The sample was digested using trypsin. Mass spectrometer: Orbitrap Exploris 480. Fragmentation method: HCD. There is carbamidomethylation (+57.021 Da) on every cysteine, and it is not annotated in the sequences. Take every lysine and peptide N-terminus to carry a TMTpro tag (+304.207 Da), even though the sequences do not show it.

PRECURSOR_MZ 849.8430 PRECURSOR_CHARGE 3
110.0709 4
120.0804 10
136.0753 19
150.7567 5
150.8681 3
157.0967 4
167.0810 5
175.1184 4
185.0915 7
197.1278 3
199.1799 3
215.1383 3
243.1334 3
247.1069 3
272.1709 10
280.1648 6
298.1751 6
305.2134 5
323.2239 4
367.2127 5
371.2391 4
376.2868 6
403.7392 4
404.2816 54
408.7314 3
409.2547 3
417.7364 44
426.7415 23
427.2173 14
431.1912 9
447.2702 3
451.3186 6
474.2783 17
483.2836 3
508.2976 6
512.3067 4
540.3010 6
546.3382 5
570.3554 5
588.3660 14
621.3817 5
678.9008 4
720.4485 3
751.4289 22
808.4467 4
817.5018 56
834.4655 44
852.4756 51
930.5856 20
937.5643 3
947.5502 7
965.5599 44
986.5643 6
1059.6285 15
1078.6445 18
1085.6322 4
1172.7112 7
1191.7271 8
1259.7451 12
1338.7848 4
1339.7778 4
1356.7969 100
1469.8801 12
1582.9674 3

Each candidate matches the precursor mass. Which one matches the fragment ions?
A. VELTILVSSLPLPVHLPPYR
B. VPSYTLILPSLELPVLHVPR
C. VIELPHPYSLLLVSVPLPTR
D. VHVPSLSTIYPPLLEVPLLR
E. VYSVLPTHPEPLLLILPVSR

Candidate B. Per candidate, the matched b and y ions number 2 for A, 23 for B, 2 for C, 3 for D and 2 for E.

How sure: very high
Assigned peaks:
110.0709: H immonium
136.0753: Y immonium
157.0967: int. PS-CO
167.0810: int. PS-H2O
175.1184: y1
185.0915: int. PS
197.1278: int. PV
215.1383: int. TL
243.1334: int. LE
272.1709: y2
280.1648: int. LPS-H2O
298.1751: int. LPS
305.2134: intact tag
371.2391: y3
376.2868: a1
404.2816: b1
409.2547: y7++
427.2173: int. PSLE
447.2702: int. PVLH
508.2976: y4
540.3010: int. PSLEL
546.3382: int. PVLHV
570.3554: b3-H2O
588.3660: b3
621.3817: y5
678.9008: y12++
720.4485: y6
751.4289: b4
817.5018: y7
834.4655: b5-H2O
852.4756: b5
930.5856: y8
937.5643: a6
947.5502: b6-H2O
965.5599: b6
1059.6285: y9
1078.6445: b7
1172.7112: y10
1191.7271: b8
1259.7451: y11
1338.7848: y12-H2O
1339.7778: y12-NH3
1356.7969: y12
1469.8801: y13
1582.9674: y14